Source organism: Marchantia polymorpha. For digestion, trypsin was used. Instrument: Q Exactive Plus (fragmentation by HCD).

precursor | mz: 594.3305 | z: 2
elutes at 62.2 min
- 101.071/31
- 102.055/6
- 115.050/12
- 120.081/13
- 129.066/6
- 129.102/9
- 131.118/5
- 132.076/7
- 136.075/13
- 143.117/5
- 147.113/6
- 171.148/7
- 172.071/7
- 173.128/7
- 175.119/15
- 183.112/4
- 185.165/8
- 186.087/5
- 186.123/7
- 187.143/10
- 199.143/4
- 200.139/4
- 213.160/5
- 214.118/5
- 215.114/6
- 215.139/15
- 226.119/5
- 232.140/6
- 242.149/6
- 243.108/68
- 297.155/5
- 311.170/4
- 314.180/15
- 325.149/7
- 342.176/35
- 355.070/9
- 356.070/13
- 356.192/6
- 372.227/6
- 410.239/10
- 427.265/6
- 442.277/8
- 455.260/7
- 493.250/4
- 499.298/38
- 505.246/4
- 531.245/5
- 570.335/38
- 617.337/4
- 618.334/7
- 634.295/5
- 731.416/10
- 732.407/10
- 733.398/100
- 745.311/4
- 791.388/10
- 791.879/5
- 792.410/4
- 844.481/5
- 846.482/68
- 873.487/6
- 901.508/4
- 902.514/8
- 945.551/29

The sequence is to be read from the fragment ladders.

At charge 2+, a precursor m/z of 594.3305 gives a neutral mass of 1186.646 Da.

y ions: C-terminus first, starting mass water plus a proton (19.018):
y1 175.119: +156.101 = R
y2 232.140: +57.021 = G
y4 442.277: +210.137 = a gap that could be L/I + P
y5 499.298: +57.021 = G
y6 570.335: +71.037 = A
y7 733.398: +163.063 = Y
y8 846.482: +113.084 = L/I
y9 945.551: +99.069 = V
From the last y ion to the whole peptide (MH+): 242.10 = a gap that could be N + Q

Beginning at a proton (1.007), read the b ions from the N-terminus:
b(n) 115.050: +114.043 = a mass that would fit N, or G + G
b(n) 243.108: +128.058 = Q
b(n) 342.176: +99.068 = V
b(n) 455.260: +113.084 = L/I

The steps fix <gap 114.043>QVLYAG<gap 210.137>GR, where a mass stands for residues that they leave open. L stands for leucine or isoleucine, which have the same mass.

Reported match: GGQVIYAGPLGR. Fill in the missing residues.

114.043 Da is GG, whose residues add up to 114.043.
210.137 Da is PL, whose residues add up to 210.137.
Total: 1186.646 Da calculated, 1186.646 Da from the precursor.

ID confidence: 0.99
Marked peaks:
101.071  Imm-Q
115.050  b(2)+
129.066  internal-AG
136.075  Imm-Y
175.119  y(1)+
185.165  internal-VI-CO
186.087  internal-GQ
213.160  internal-VI
215.114  a(3)+
226.119  internal-AGP
232.140  y(2)+
243.108  b(3)+
314.180  a(4)+
325.149  b(4)-NH3+
342.176  b(4)+
427.265  a(5)+
442.277  y(4)+
455.260  b(5)+
499.298  y(5)+
570.335  y(6)+
733.398  y(7)+
846.482  y(8)+
945.551  y(9)+